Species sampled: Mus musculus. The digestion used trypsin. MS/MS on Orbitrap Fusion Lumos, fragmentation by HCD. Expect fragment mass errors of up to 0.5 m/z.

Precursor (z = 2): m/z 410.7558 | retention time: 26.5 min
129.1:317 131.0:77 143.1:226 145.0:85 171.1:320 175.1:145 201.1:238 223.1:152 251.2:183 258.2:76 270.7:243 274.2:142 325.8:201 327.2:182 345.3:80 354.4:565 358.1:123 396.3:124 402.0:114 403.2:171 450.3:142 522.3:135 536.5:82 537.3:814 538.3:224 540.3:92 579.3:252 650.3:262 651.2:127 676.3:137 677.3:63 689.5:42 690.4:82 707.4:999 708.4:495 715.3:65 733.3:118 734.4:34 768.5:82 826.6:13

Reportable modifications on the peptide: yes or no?
No reportable modification.

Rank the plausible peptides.
LGLSFRK - good, 95%

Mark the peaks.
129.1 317 y1-H2O
131.0 77 ?
143.1 226 a2
145.0 85 ?
171.1 320 b2
175.1 145 ?
201.1 238 ?
223.1 152 ?
251.2 183 ?
258.2 76 ?
270.7 243 ?
274.2 142 ?
325.8 201 y5^2+
327.2 182 ?
345.3 80 y6-H2O^2+
354.4 565 y6^2+
358.1 123 ?
396.3 124 ?
402.0 114 precursor-H2O^2+
403.2 171 ?
450.3 142 y3
522.3 135 ?
536.5 82 ?
537.3 814 y4
538.3 224 y4 M+1
540.3 92 ?
579.3 252 ?
650.3 262 y5
651.2 127 y5 M+1
676.3 137 ?
677.3 63 ?
689.5 42 y6-H2O
690.4 82 y6-NH3
707.4 999 y6
708.4 495 y6 M+1
715.3 65 ?
733.3 118 ?
734.4 34 ?
768.5 82 ?
826.6 13 ?